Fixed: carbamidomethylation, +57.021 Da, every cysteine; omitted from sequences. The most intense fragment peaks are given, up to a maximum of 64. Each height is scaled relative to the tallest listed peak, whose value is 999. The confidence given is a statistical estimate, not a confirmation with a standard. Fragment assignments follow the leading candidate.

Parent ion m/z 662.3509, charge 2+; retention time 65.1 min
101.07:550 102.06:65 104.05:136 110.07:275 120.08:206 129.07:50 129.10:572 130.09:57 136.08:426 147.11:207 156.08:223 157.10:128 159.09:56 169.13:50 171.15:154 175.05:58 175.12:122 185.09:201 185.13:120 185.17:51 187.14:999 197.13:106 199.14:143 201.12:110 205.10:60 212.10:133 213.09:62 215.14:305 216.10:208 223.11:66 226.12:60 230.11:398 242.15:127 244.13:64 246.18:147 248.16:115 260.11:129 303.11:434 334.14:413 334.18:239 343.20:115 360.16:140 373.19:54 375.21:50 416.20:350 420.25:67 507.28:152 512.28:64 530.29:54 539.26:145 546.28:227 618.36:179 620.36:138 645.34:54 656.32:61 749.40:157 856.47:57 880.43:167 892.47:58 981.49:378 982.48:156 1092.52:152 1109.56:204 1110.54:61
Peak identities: 147.11: y1 +K; 248.16: y2 +T; 420.25: y4 +TA; 507.28: y5 +S; 620.36: y6 +L; 749.40: y7 +E; 375.21: y7^2; 981.49: y9 +TM; 1109.56: y10 +Q; 215.14: b2 +TL; 343.20: b3 +Q; 129.10: y1-H2O; 130.09: y1-NH3; 1092.52: y10-NH3; 546.28: y10-H2O^2; 197.13: b2-H2O; 187.14: a2; 101.07: Q immonium; 102.06: E immonium; 104.05: M immonium
Candidate: TLQTMELSTATK (99%)
Molecular formula: C55H98N14O21S
Calculated monoisotopic mass: 1322.6752 Da
Precursor mass error: +9.1 ppm
Backbone bonds with an ion: 8 of 11
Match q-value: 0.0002
Order not fixed by the main ion series: T1-L2, T4-M5, T9-A10

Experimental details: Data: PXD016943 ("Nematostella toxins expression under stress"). Material from Nematostella vectensis was analysed. Sample details: material: whole polyps (3 females pooled); strain: North Carolina population; treatment: control (20 °C, normal conditions). Proteolytic enzyme: trypsin. Mass spectrometer: Q Exactive. Fragmentation method: HCD.